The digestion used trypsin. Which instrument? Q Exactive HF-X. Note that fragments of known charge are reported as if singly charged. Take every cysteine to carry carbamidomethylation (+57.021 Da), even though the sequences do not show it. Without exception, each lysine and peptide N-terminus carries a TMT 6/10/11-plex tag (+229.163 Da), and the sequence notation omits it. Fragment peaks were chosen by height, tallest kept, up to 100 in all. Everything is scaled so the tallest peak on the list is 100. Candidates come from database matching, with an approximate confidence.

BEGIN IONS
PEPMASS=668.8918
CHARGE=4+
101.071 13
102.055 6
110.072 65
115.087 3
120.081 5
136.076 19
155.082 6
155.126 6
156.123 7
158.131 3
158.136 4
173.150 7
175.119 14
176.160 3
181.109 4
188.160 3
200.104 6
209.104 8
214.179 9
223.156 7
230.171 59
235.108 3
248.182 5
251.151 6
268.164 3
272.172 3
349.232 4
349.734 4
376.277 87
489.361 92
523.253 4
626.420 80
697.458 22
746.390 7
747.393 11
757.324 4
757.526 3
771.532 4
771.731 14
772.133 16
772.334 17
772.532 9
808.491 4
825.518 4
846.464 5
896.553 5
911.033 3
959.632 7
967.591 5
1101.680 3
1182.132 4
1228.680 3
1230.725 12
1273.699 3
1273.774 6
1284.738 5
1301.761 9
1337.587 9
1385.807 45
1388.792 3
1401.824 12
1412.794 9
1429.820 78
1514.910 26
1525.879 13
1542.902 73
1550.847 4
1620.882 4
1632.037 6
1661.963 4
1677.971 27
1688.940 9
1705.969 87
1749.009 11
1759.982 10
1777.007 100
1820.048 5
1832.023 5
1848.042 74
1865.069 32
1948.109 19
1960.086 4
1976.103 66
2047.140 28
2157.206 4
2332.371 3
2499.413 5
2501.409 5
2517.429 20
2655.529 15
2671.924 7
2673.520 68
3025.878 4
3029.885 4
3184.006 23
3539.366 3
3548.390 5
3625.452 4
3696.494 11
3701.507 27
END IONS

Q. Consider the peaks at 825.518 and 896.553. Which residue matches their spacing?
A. Difference 71.035, in line with alanine (A) (residue mass 71.037).

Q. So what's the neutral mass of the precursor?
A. That works out to 2671.538 Da: (m/z − 1.00728) × 4.

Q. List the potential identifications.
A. RQETKEAQLYAAQAHLK (prob. 0.99)

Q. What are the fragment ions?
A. {"101.071": "imm(Q)", "102.055": "imm(E)", "110.072": "imm(H)", "136.076": "imm(Y)", "181.109": "AH-CO internal", "200.104": "AQ internal", "209.104": "AH internal", "223.156": "HL-CO internal", "230.171": "whole tag", "235.108": "YA internal", "251.151": "HL internal", "349.232": "y4++", "376.277": "y1", "489.361": "y2", "626.420": "y3", "697.458": "y4", "808.491": "y5-NH3", "825.518": "y5", "896.553": "y6", "967.591": "y7", "1101.680": "b5", "1230.725": "b6", "1273.774": "a7", "1284.738": "b7-NH3", "1301.761": "b7", "1401.824": "a8", "1412.794": "b8-NH3", "1429.820": "b8", "1514.910": "a9", "1525.879": "b9-NH3", "1542.902": "b9", "1677.971": "a10", "1688.940": "b10-NH3", "1705.969": "b10", "1749.009": "a11", "1759.982": "b11-NH3", "1777.007": "b11", "1820.048": "a12", "1848.042": "b12", "1948.109": "a13", "1976.103": "b13", "2047.140": "b14"}